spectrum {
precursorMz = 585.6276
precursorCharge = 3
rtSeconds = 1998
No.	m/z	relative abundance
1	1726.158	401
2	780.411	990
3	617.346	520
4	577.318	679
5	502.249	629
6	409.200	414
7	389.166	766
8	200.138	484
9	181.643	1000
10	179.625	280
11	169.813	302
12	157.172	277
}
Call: NHHLLSDSAYEELVK
P(correct): 90%
Mods: none; Chemical formula: C77H119N21O26; Monoisotopic mass: 1753.8635 Da; Explained intensity: 49%; Protein: Nuclear migration protein NUM1 (NUM1, Q00402); Taxon: Saccharomyces cerevisiae; Specificity: one end was not made by the enzyme; Order not shown by the fragments: N1-H3, L5-D7, S8-A9, E11-K15
Marked peaks:
| m/z | ion |
|---|---|
| 780.411 | y6 |
| 389.166 | b3 |
| 502.249 | b4 |
| 617.346 | y5 |
| 409.200 | b7(2+) |

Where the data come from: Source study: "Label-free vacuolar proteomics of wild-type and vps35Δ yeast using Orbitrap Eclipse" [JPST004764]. The sample was sourced from Saccharomyces cerevisiae. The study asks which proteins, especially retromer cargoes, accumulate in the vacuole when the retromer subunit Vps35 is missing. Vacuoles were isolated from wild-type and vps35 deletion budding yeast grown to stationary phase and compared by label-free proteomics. The sample: strain: BY4741; material: isolated vacuoles; genotype: vps35 deletion; time: stationary phase. Proteins were cut into peptides with trypsin. The mass spectrometer used was Orbitrap Eclipse, with HCD as the fragmentation method.